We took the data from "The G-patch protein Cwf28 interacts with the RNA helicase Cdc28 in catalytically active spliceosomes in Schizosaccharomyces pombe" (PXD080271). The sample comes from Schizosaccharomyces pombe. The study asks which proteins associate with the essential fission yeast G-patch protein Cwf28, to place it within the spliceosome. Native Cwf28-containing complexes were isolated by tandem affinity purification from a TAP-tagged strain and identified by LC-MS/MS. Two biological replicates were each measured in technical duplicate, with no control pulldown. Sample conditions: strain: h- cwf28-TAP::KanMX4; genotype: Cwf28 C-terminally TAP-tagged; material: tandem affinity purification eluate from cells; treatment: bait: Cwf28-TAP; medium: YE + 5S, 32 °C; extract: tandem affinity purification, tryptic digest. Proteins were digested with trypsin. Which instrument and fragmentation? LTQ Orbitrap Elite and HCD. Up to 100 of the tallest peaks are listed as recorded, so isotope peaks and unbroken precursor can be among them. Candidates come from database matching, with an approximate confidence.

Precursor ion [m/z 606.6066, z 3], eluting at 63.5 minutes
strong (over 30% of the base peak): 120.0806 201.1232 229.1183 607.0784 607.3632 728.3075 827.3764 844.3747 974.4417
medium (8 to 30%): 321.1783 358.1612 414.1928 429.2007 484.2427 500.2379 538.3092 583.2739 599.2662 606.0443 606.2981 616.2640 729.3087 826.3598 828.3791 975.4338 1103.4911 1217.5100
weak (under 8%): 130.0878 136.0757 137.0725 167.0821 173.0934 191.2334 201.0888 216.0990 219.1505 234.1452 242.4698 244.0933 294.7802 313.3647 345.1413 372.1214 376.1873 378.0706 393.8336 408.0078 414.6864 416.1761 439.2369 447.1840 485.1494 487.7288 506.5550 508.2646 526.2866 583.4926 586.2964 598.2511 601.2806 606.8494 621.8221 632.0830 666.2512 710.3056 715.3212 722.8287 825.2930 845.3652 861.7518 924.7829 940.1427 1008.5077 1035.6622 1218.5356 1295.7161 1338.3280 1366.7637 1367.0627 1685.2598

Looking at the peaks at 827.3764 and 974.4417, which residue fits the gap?
Gap: 147.0653 | Match: phenylalanine (F) | Residue mass: 147.0684

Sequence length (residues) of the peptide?
Its length is 16 residues.

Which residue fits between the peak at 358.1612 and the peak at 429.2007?
Observed difference: 71.0395. Matching residue: alanine (A). Residue mass: 71.0371.

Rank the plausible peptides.
1) DLEAATNEFVEDYSSK 99%

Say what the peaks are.
120.08  imm. F
130.09  y1-NH3
136.08  imm. Y
173.09  int(AT)
201.09  int(EA)
201.12  a2
216.10  int(TN)
229.12  b2
234.15  y2
244.09  int(NE)
321.18  y3
345.14  int(TNE)
358.16  b3
376.19  int(EFV)
414.19  y7²⁺
416.18  int(ATNE)
429.20  b4
484.24  y4
487.73  y8²⁺
500.24  b5
583.27  b6-H2O
599.27  y5
601.28  b6
710.31  y6-H2O
715.32  b7
728.31  y6
729.31  y6 13C
826.36  b8-H2O
827.38  y7
828.38  y7 13C
844.37  b8
974.44  y8
1103.49  y9
1217.51  y10

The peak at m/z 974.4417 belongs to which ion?
m/z 974.4417 is assigned as y8, that is, the last 8 residues (FVEDYSSK), charge 1+.

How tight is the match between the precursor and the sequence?
The m/z should be 606.6074 in theory, so the error is -1.3 ppm.